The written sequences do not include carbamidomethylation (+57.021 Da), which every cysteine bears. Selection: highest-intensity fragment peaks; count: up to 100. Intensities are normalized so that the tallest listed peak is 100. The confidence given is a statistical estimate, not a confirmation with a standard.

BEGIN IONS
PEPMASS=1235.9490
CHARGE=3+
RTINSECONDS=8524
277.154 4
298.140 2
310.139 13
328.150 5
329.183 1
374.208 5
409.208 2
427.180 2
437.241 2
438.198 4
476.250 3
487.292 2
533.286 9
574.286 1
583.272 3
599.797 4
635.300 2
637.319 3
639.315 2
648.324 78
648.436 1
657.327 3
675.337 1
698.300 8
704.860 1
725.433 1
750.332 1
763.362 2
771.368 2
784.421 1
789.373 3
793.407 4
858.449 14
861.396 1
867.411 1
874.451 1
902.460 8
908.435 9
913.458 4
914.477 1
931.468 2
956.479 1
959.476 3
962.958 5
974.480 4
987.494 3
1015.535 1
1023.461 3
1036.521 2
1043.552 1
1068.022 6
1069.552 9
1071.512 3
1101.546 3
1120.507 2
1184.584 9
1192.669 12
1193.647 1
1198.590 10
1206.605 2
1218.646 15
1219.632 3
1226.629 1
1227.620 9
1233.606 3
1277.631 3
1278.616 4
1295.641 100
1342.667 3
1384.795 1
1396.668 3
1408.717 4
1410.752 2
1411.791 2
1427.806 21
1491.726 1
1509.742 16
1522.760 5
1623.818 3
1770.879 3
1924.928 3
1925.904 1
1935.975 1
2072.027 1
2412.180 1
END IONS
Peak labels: 1295.64 y11; 648.32 y5; 1509.74 b14; 858.45 y7; 310.14 internal PET-H2O; 1198.59 y10; 1184.58 b11; 1069.55 b10; 533.29 y4; 374.21 b3; 1522.76 y13; 328.15 internal PET; 277.15 b2; 913.46 b8; 1408.72 y12; 1278.62 y11-NH3; 438.20 internal PPNE; 599.80 y10 2+; 476.25 internal FTNL; 1770.88 y15; 1623.82 y14; 583.27 internal PEAEGV; 1396.67 b13; 987.49 y8; 637.32 internal PLPEAE; 1101.55 y9; 1277.63 y11-H2O; 639.32 y11-H2O 2+; 427.18 internal PEAE; 487.29 b4; 298.14 internal PEA; 437.24 internal PLPE; 574.29 internal PETVF; 784.42 b7; 1491.73 b14-H2O; 704.86 y12 2+; 329.18 internal TNL; 1935.98 b18; 675.34 internal PETVFT
Candidate: IYPLPEAEGVDPDLPETVFTNLPPNEPIDCVVR
Est. probability: 99%
PTMs: only the fixed ones | Molecular formula: C167H257N39O54S | Theoretical neutral mass: 3704.8284 Da | Precursor mass error: -0.9 ppm | Explained intensity: 67% | Backbone bonds with an ion: 20 of 32 | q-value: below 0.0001 | Source protein: C2 domain-containing protein (NEMVEDRAFT_v1g98802, A7RZG6) | Residues: 1331-1363

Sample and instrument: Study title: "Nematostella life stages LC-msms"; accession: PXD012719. Sample organism: Nematostella vectensis. Peptides were generated by digestion with trypsin. Mass spectrometer Q Exactive, fragmentation HCD.